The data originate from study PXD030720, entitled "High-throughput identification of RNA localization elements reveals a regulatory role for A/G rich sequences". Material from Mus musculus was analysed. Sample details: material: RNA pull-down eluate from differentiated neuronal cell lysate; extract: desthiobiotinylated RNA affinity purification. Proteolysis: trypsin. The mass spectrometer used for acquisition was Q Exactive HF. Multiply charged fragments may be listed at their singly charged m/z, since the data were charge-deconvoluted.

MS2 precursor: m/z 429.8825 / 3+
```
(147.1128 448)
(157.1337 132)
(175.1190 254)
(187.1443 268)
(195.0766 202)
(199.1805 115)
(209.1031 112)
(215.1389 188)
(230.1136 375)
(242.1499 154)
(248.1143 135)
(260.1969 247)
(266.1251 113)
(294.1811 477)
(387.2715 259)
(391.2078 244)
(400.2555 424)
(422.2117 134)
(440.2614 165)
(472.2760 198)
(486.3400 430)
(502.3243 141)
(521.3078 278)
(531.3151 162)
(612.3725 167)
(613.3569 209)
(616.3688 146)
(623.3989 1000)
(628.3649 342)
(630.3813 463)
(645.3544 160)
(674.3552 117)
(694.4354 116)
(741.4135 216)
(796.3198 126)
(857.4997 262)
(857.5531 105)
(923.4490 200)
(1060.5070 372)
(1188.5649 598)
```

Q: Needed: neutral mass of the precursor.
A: Neutral mass: 1286.626 Da; formula: (m/z − 1.00728) × 3.

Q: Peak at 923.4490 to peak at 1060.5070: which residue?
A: For a gap of 137.0580, the match is histidine (H), with residue mass 137.0589.

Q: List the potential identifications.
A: VGAHGSEEGAVFK (99%)

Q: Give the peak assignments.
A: {"y1": 147.11, "int GAH": 266.13, "y2": 294.18, "b5": 422.21, "y5": 521.31, "y9": 923.45, "y10": 1060.51, "y12": 1188.56}

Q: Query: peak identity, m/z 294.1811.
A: Ion: y2. m/z: 294.1811. Corresponds to the last 2 residues (FK), charge 1+.

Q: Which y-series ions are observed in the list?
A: y1, y2, y5, y9, y10 and y12.

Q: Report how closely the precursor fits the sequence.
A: The m/z calculates to 429.8824, so the error is +0.1 ppm.